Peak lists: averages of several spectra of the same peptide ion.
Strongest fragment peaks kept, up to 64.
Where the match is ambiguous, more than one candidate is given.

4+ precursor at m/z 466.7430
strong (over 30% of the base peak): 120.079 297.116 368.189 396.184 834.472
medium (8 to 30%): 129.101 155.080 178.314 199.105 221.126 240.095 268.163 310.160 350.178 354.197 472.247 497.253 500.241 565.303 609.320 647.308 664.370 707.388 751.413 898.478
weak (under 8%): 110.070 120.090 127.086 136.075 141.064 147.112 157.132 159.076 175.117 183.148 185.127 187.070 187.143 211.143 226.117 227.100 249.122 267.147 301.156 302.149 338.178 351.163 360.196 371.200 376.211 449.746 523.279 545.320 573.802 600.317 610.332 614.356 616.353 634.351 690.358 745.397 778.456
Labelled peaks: {"614.356": "y5", "751.413": "y6", "376.211": "y6 2+", "898.478": "y7", "449.746": "y7 2+", "523.279": "y8 2+", "573.802": "y9 2+", "609.320": "y10 2+", "371.200": "b3", "500.241": "b4", "647.308": "b5", "600.317": "y10-H2O 2+", "120.079": "b2-NH3 2+", "351.163": "b6-NH3 2+", "472.247": "a4", "396.184": "int(TFF)", "110.070": "H immonium"}
Suggested sequence: VRDEFATFFHRPQTL
Estimated probability: 0.99
Molecular formula: C86H126N24O23; Monoisotopic mass: 1862.9428 Da; Bonds covered: 8 of 14; From protein: Phosphoribosylformylglycinamidine synthase (purL, P15254); Protein positions: 1116-1130; Residues the ladder does not order: V1-D3, R11-L15

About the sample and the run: The sample under study is from Escherichia coli. How were the ions fragmented? By HCD.